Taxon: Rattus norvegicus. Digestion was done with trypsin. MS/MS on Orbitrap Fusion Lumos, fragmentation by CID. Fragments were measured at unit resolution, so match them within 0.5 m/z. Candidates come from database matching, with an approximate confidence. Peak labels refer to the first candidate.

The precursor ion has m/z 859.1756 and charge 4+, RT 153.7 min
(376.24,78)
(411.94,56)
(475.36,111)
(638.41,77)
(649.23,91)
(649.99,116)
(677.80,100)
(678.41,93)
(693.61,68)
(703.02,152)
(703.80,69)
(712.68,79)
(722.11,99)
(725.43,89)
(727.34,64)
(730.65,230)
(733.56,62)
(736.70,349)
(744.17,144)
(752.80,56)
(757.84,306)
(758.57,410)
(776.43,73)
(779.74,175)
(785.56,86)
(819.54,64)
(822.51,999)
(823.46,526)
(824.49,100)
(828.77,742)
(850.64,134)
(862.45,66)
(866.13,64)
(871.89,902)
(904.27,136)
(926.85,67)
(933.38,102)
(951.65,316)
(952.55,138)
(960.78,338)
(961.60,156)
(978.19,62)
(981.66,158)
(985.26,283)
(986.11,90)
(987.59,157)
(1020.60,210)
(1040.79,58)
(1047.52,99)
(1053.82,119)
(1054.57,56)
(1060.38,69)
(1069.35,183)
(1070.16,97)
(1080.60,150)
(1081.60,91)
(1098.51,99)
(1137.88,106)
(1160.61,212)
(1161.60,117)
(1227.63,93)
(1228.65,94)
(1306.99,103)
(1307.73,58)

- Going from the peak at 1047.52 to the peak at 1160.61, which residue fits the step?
  The gap amounts to 113.09; the matching residue is leucine or isoleucine (L/I) at residue mass 113.08.

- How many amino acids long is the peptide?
  Residue count: 25.

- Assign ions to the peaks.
  y2 (475.36), y3 (638.41), y4 (725.43), y5 (822.51), y5++ (411.94), y6 (951.65), y7 (1080.60), y8 (1227.63), y10++ (733.56), y14++ (960.78), y15++ (1040.79), y16++ (1069.35), y17++ (1137.88), b7 (1047.52), b8 (1160.61), b10++ (677.80), b11++ (757.84), b15++ (985.26), b16++ (1053.82), b16+++ (703.02), b17+++ (736.70), b18+++ (785.56), b19+++ (828.77), b20++ (1306.99), b20+++ (871.89), y5 iso1 (823.46), y6 iso1 (952.55), y7 iso1 (1081.60), b8 iso1 (1161.60)

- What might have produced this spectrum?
  (tmt)-SSTNLEWLHGC(cam)PPPYHTFEEPSYVK(tmt), very strong

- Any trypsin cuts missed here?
  No site was missed.

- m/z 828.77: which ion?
  Identity of m/z 828.77: b19+++ - the first 19 residues (SSTNLEWLHGCPPPYHTFE), charge 3+.

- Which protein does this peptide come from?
  Cytochrome c oxidase subunit 1 (Mt-co1, P05503), residues 488 to 512; it is shared, with other genes numbering 3.

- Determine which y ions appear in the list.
  y2, y3, y4, y5, y6, y7, y8, y10, y14, y15, y16 and y17.